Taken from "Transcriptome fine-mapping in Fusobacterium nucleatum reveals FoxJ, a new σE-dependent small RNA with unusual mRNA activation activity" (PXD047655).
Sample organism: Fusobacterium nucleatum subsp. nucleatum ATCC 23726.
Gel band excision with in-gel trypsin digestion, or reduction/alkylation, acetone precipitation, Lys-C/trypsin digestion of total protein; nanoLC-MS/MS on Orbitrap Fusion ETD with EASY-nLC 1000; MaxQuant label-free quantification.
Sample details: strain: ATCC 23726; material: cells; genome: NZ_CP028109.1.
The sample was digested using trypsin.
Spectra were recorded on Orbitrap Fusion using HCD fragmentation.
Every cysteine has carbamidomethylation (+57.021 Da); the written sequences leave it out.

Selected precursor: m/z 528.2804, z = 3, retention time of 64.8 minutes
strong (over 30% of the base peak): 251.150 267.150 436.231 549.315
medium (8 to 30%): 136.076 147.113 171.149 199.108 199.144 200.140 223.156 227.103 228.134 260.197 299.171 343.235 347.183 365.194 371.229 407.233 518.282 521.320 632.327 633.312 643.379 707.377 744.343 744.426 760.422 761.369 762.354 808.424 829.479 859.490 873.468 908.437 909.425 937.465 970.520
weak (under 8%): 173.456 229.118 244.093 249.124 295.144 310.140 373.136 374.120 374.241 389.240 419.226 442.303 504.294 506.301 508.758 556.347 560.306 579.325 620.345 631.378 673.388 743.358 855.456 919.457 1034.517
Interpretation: HLNALPETSNVM[+15.9949]LK
Probability correct: 99%
Chemical formula: C68H115N19O22S
Observed mass: 1581.819 Da
Fragment annotation: y1 at 147.113, y2 at 260.197, y3 at 407.233, y4 at 506.301, y5 at 620.345, y6 at 707.377, y7 at 808.424, y8 at 937.465, y9 at 1034.517, b2 at 251.150, b3 at 365.194, b4 at 436.231, b5 at 549.315, y3-64 at 343.235, y4-64 at 442.303, y5-64 at 556.347, y6-64 at 643.379, y7-64 at 744.426, y8-64 at 873.468, y8-18 at 919.457, y9-64 at 970.520, y9-18^2 at 508.758, b3-18 at 347.183, a2 at 223.156, a5 at 521.320, int(PE-28) at 199.108, int(PE) at 227.103, int(LNA) at 299.171
Another precursor seems to contribute: NIGVIADGGIK, 2+, precursor 528.81. Ions: b2 at 228.134, y4 at 374.241, y6 at 560.306, y7 at 673.388, y9 at 829.479